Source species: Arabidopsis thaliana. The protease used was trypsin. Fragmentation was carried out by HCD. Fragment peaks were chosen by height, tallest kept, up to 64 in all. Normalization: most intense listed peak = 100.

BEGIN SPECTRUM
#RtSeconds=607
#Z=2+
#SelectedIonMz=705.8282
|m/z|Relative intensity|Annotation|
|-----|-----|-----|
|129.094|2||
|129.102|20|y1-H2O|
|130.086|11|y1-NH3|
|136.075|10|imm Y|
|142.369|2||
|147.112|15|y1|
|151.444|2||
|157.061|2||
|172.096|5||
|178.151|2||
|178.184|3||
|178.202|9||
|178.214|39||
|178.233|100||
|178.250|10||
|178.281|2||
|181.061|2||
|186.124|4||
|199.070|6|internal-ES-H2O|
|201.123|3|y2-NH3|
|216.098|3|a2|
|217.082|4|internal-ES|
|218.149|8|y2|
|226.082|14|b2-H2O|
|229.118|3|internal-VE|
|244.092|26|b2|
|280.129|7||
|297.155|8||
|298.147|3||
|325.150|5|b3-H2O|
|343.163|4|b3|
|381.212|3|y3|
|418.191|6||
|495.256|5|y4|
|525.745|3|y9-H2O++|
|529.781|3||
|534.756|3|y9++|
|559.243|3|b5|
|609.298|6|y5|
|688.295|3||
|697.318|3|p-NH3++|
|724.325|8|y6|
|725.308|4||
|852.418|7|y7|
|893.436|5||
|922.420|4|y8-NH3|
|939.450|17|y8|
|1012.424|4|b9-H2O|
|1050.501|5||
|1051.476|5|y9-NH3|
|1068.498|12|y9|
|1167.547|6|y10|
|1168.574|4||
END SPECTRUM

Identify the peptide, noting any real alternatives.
{"ENVESKDNNYAK": "99%"}

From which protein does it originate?
DEK domain-containing chromatin-associated protein 3 (DEK3, Q9SUA1), residues 128 to 139; number of other genes with the same peptide: 4.

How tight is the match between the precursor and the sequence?
Expected m/z 705.8284; deviation -0.3 ppm.

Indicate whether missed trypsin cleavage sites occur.
The peptide has 1, after K6.